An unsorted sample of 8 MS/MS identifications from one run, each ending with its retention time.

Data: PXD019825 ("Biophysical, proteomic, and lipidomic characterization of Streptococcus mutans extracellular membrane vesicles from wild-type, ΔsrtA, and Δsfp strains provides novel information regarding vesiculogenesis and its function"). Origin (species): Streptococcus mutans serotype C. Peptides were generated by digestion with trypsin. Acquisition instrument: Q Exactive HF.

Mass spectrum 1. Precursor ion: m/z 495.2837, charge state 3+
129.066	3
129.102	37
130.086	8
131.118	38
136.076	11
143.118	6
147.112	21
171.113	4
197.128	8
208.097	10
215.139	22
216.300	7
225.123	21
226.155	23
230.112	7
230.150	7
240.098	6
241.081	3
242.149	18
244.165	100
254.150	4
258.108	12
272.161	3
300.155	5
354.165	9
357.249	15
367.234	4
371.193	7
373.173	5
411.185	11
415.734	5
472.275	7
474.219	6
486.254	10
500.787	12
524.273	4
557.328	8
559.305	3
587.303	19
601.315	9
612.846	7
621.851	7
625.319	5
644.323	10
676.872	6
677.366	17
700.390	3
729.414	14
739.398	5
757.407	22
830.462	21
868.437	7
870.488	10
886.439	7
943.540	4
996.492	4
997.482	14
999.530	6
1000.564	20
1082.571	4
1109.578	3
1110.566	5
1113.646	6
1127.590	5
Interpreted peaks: y1 +K at 147.112, y2 +P at 244.165, y3 +I at 357.249, y4 +D at 472.275, y5 +E at 601.315, y6 +K at 729.414, y7 +T at 830.462, y7++ at 415.734, y8 +L at 943.540, y9 +G at 1000.564, y9++ at 500.787, y10 +L at 1113.646, y10++ at 557.328, y11++ +E at 621.851, b2 +LQ at 242.149, b3 +E at 371.193, b10 at 1127.590, y1-H2O at 129.102, y1-NH3 at 130.086, y2-H2O at 226.155, y11-H2O++ at 612.846, y12-H2O++ at 676.872, y12-NH3++ at 677.366, b2-NH3 at 225.123, b3-NH3 at 354.165, b5-NH3 at 524.273, b10-H2O at 1109.578, b10-NH3 at 1110.566, int. LG-CO at 143.118, int. LG at 171.113, int. LT-H2O at 197.128, int. LT at 215.139, int. QE-CO at 230.112, int. TK at 230.150, int. QE-H2O at 240.098, int. GLT-H2O at 254.150, int. QE at 258.108, int. GLT at 272.161, int. ELG at 300.155, int. KED at 373.173, int. TKED at 474.219, int. KEDI at 486.254
Plausible peptides:
1. LQELGLTKEDIPK: very high, 99%
Elution time: 49.1 minutes

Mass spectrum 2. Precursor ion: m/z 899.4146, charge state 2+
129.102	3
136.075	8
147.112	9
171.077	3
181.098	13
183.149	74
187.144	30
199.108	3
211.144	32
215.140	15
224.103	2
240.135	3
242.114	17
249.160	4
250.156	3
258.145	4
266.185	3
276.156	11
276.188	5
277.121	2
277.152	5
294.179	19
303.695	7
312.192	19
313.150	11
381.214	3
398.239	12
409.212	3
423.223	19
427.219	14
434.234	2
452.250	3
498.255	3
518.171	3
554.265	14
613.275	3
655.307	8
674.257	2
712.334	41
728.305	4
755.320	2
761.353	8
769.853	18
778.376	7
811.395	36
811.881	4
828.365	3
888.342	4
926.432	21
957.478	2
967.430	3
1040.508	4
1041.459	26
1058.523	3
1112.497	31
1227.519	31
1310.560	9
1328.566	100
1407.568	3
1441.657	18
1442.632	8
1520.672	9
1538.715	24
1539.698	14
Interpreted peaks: y1 +K at 147.112, y2 +E at 276.156, y3 +F at 423.223, y4 +M at 554.265, y5 +T at 655.307, y6 +G at 712.334, y7 +V at 811.395, y8 +D at 926.432, y9 +D at 1041.459, y10 +A at 1112.497, y11 +D at 1227.519, y12 +T at 1328.566, y13 +I at 1441.657, y14 +P at 1538.715, y14++ at 769.853, y1-H2O at 129.102, y2-H2O at 258.145, y12-H2O at 1310.560, y14-H2O at 1520.672, y14-NH3++ at 761.353, y15-NH3++ at 811.881, b3-H2O at 242.114, b5-H2O at 452.250, int. TP-H2O at 181.098, int. PI-CO at 183.149, int. IT-CO at 187.144, int. TP at 199.108, int. PI at 211.144, int. IT at 215.140, int. FE at 277.121, int. TPI-H2O at 294.179, int. TPI at 312.192, int. PITD at 427.219, int. PITDA at 498.255
Plausible peptides:
1. ASTPITDADDVGTMFEK: very high, 99%
Elution time: 79.2 minutes

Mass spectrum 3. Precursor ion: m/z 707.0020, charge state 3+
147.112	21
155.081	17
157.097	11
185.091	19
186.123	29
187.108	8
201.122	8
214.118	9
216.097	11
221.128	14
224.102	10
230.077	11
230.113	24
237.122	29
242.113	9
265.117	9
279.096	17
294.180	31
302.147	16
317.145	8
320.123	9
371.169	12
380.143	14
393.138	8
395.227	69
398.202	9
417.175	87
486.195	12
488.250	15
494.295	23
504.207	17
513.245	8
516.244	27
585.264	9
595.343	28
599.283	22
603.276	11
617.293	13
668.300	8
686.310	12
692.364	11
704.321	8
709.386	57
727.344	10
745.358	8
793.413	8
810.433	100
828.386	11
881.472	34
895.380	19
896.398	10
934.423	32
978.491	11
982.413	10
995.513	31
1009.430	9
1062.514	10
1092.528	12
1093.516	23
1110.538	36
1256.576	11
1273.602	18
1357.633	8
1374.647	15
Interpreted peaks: y1 +K at 147.112, y2 +F at 294.180, y3 +T at 395.227, y4 +V at 494.295, y5 +T at 595.343, y6 +N at 709.386, y7 +T at 810.433, y8 +A at 881.472, y9 +N at 995.513, y10 +D at 1110.538, y11 +Y at 1273.602, y12 +T at 1374.647, b3 +AAS at 230.113, y6-NH3 at 692.364, y7-NH3 at 793.413, y9-NH3 at 978.491, y10-H2O at 1092.528, y10-NH3 at 1093.516, y11-NH3 at 1256.576, y12-NH3 at 1357.633, b6-H2O at 513.245, b8-H2O at 727.344, b9-H2O at 828.386, int. PG at 155.081, int. SP-CO at 157.097, int. SP at 185.091, int. VT at 201.122, int. TN at 216.097, int. SPG-H2O at 224.102, int. DN at 230.077, int. TY-CO at 237.122, int. SPG at 242.113, int. TY at 265.117, int. YD at 279.096, int. PGF at 302.147, int. TNT at 317.145, int. GFD at 320.123, int. TYD at 380.143, int. YDN at 393.138, int. PGFD at 417.175, int. PGFDV at 516.244, int. PGFDVT at 617.293
Plausible peptides:
1. AASPGFDVTYDNATNTVTFK: very high, 99%
Elution time: 83.4 minutes

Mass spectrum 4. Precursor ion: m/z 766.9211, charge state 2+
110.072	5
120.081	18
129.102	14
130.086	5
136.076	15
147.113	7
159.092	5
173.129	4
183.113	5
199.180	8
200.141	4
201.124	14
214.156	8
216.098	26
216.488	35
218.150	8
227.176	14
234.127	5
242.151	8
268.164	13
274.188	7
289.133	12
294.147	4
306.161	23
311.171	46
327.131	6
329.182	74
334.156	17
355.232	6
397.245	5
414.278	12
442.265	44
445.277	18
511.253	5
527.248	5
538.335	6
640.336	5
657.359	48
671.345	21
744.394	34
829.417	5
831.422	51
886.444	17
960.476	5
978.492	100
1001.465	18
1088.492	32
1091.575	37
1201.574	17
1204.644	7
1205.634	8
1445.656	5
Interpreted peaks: y1 +K at 147.113, y2 +A at 218.150, y4 +NL at 445.277, y6 +PD at 657.359, y7 +S at 744.394, y8 +S at 831.422, y9 +F at 978.492, y10 +I at 1091.575, b2 +LS at 201.124, b3 +Q at 329.182, b4 +L at 442.265, y1-H2O at 129.102, y1-NH3 at 130.086, y2-H2O at 200.141, y6-NH3 at 640.336, y9-H2O at 960.476, b2-H2O at 183.113, b3-H2O at 311.171, a2 at 173.129, int. LI-CO at 199.180, int. QL-CO at 214.156, int. SQ at 216.098, int. LI at 227.176, int. QL at 242.151, int. PDN at 327.131, int. QLI at 355.232, int. PDNLA at 511.253, F immonium at 120.081
Plausible peptides:
1. LSQLIFSSPDNLAK: very high, 99%
Elution time: 76.3 minutes

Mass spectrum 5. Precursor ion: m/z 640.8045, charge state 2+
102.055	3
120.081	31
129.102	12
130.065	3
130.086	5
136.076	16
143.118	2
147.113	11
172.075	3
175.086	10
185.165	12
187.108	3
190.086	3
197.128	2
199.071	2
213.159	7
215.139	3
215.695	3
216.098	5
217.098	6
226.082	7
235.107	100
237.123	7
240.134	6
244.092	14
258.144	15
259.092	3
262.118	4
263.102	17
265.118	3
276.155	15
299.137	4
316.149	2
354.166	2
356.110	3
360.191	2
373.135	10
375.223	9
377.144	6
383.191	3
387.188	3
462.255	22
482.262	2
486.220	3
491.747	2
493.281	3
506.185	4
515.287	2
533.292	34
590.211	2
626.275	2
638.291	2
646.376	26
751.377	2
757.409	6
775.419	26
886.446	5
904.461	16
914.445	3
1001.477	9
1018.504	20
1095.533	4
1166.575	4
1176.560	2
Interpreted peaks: y1 +K at 147.113, y2 +E at 276.155, y3 +V at 375.223, y4 +S at 462.255, y5 +A at 533.292, y6 +I at 646.376, y7 +E at 775.419, y8 +E at 904.461, y9 +N at 1018.504, b2 +DF at 263.102, b3 +N at 377.144, b4 +E at 506.185, y1-H2O at 129.102, y1-NH3 at 130.086, y2-H2O at 258.144, y7-H2O at 757.409, y8-H2O at 886.446, y9-NH3 at 1001.477, a2 at 235.107, int. SV at 187.108, int. NE-CO at 216.098, int. NE-H2O at 226.082, int. NE at 244.092, int. EE at 259.092, int. FN at 262.118, int. SVE at 316.149, int. NEE at 373.135, int. ASVE at 387.188, int. NEEI at 486.220, E immonium at 102.055, F immonium at 120.081
Plausible peptides:
1. DFNEEIASVEK: very high, 99%
Elution time: 64.8 minutes

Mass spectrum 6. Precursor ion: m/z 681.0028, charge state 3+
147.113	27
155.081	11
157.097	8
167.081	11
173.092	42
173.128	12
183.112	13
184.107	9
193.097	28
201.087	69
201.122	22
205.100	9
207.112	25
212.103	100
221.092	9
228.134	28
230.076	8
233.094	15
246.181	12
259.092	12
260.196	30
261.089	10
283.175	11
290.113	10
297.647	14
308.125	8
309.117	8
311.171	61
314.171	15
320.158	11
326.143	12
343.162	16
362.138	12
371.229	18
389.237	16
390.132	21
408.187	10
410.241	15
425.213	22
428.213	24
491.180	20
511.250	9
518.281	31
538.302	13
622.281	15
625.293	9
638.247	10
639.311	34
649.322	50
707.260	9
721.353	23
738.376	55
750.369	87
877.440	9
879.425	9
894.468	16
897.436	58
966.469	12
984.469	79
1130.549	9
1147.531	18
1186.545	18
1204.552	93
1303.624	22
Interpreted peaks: y1 +K at 147.113, y2 +I at 260.196, y3 +E at 389.237, y4 +E at 518.281, y5 +M at 649.322, y6 +T at 750.369, y7 +F at 897.436, y8 +S at 984.469, y9 +Y at 1147.531, y10 +G at 1204.552, y11 +V at 1303.624, b2 +AE at 201.087, b3 +I at 314.171, b4 +N at 428.213, b6 +PN at 639.311, b7 +V at 738.376, b9 +VG at 894.468, y3-H2O at 371.229, y7-H2O at 879.425, y10-H2O at 1186.545, b6-NH3 at 622.281, b7-NH3 at 721.353, b9-NH3 at 877.440, a2 at 173.092, int. VG at 157.097, int. NP-CO at 184.107, int. GY-CO at 193.097, int. TM-CO at 205.100, int. NP at 212.103, int. GY at 221.092, int. IN at 228.134, int. TM at 233.094, int. EE at 259.092, int. ME at 261.089, int. GYS-H2O at 290.113, int. GYS at 308.125, int. PNV at 311.171, int. VGY at 320.158, int. NPN at 326.143, int. TME at 362.138, int. MEE at 390.132, int. PNVV at 410.241, int. NPNV at 425.213, int. TMEE at 491.180
Plausible peptides:
1. AEINPNVVGYSFTMEEIK: very high, 99%
Elution time: 95.4 minutes

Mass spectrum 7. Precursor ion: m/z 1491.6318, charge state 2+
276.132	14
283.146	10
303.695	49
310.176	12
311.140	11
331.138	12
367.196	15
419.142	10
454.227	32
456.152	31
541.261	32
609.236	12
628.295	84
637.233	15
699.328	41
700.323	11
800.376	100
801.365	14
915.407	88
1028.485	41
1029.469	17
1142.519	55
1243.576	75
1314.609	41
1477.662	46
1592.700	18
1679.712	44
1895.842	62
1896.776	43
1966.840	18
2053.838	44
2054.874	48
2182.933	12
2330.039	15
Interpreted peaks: y2 +YK at 310.176, y3 +G at 367.196, y4 +S at 454.227, y5 +S at 541.261, y6 +S at 628.295, y7 +A at 699.328, y8 +T at 800.376, y9 +D at 915.407, y10 +L at 1028.485, y11 +N at 1142.519, y12 +T at 1243.576, y13 +A at 1314.609, y14 +Y at 1477.662, y15 +D at 1592.700, y19 at 1966.840, int. FQ at 276.132, int. YF at 311.140, int. SESD at 419.142
Plausible peptides:
1. GNGFDYFQSASESDYATNLDTASSSGYK: very high, 99%
Elution time: 92.2 minutes

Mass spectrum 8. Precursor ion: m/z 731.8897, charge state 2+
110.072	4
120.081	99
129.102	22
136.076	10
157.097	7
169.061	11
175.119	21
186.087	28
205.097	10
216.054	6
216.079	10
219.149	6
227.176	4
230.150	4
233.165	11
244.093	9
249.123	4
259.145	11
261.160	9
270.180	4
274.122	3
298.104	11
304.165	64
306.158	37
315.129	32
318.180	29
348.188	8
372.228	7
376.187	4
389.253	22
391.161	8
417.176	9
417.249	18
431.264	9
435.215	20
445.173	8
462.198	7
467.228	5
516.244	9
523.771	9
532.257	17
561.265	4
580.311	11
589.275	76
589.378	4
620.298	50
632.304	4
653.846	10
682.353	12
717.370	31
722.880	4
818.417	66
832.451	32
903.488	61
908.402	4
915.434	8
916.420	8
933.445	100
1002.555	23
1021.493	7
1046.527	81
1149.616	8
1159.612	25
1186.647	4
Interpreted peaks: y1 +R at 175.119, y2 +M at 306.158, y4 +PE at 532.257, y5 +G at 589.275, y6 +K at 717.370, y7 +T at 818.417, y8 +D at 933.445, y8++ at 467.228, y9 +L at 1046.527, y9++ at 523.771, y10 +L at 1159.612, y10++ at 580.311, y11++ +F at 653.846, y12++ +G at 682.353, b2 +VG at 157.097, b3 +F at 304.165, b4 +L at 417.249, y8-H2O at 915.434, y8-NH3 at 916.420, a2 at 129.102, a4 at 389.253, p-H2O++ at 722.880, int. GF at 205.097, int. LL at 227.176, int. TK at 230.150, int. FL-CO at 233.165, int. FL at 261.160, int. GFL at 318.180, int. GFLL at 431.264, F immonium at 120.081
Plausible peptides:
1. VGFLLDTKGPEMR: very high, 99%
Probably mixed in: ANEFVAVLGQSGSGK, charge 2, m/z 732.38; its peaks: b2 at 186.087, b3 at 315.129, y4 at 348.188, b4 at 462.198, b5 at 561.265, y7 at 620.298, b6 at 632.304, y9 at 832.451, y10 at 903.488, y11 at 1002.555
Elution time: 62.0 minutes